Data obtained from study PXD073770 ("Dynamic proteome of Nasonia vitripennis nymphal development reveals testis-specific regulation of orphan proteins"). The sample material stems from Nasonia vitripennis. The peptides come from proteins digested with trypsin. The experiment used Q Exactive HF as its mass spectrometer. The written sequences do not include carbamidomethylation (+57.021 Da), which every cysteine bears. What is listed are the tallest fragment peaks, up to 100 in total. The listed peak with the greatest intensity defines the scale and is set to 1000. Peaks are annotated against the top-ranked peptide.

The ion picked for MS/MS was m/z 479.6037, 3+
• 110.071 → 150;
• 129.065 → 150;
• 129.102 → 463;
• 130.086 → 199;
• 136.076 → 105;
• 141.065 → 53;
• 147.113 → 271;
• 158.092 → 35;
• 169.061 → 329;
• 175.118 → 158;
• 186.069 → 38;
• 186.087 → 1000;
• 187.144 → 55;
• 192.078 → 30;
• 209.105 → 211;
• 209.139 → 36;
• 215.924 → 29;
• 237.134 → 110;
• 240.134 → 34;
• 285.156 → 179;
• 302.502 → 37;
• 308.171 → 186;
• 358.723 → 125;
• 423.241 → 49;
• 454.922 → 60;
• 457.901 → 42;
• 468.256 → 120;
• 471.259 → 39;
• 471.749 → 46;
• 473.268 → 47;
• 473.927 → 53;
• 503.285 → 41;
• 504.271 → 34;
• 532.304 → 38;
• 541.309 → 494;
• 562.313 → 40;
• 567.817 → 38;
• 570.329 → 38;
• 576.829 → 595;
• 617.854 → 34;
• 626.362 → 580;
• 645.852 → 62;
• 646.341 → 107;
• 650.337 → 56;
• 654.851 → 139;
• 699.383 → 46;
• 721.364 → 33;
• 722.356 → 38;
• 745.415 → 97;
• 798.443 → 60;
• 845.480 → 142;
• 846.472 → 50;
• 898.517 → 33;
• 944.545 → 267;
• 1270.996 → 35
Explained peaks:
* 147.113 = y1+
* 358.723 = y6++
* 845.480 = y7+
* 423.241 = y7++
* 944.545 = y8+
* 541.309 = y9++
* 576.829 = y10++
* 626.362 = y11++
* 186.087 = b2+
* 285.156 = b3+
* 721.364 = b7+
* 645.852 = b12++
* 129.102 = y1-H2O+
* 130.086 = y1-NH3+
* 532.304 = y9-H2O++
* 567.817 = y10-H2O++
* 617.854 = y11-NH3++
* 169.061 = b2-NH3+
* 158.092 = a2+
* 473.927 = precursor-NH3+++
* 209.105 = internal AH
* 209.139 = internal HV-CO
* 237.134 = internal HV
* 308.171 = internal VAH
* 110.071 = imm(H)
Suggested sequence: GQVAHVETRPSKK
Est. probability: 99%
Competing matches: none close
Theoretical neutral mass: 1435.7896 Da; Precursor error: -0.2 ppm; Backbone bonds with an ion: 7 of 12; Neutral mass: 1435.789 Da; Order not fixed by the main ion series: G1-Q2, T8-K12